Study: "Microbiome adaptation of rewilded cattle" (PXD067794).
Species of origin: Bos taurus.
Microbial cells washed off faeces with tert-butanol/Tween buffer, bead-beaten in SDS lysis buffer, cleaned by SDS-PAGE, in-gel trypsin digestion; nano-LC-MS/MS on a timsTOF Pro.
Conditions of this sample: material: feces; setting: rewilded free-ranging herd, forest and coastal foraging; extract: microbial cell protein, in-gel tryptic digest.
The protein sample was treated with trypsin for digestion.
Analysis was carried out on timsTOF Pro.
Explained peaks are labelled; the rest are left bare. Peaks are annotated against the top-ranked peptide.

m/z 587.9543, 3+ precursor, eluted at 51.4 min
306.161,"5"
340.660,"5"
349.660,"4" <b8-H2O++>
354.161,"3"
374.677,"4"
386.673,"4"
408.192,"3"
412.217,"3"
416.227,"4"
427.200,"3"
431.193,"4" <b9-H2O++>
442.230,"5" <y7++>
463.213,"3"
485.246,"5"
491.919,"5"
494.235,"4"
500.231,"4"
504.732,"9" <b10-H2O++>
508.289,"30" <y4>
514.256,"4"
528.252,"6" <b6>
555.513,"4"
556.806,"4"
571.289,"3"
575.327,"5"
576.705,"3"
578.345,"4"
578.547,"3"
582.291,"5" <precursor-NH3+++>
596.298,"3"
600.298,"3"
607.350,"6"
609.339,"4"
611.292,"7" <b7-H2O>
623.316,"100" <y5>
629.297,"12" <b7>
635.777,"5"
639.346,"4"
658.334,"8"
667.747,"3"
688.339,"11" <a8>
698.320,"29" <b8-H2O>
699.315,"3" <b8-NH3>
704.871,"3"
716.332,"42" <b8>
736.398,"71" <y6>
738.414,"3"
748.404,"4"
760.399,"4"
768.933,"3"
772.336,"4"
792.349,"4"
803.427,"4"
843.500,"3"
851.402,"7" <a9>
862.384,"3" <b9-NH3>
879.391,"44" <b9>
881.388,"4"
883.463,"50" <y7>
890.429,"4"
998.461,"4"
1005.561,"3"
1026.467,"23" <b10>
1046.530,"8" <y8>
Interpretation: ARGGEGTSYFLDFSVR, good
Modified residues: none
Error: -4.0 ppm
Explained intensity: 73%
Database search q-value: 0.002
Order taken from the database: A1-G6, F13-R16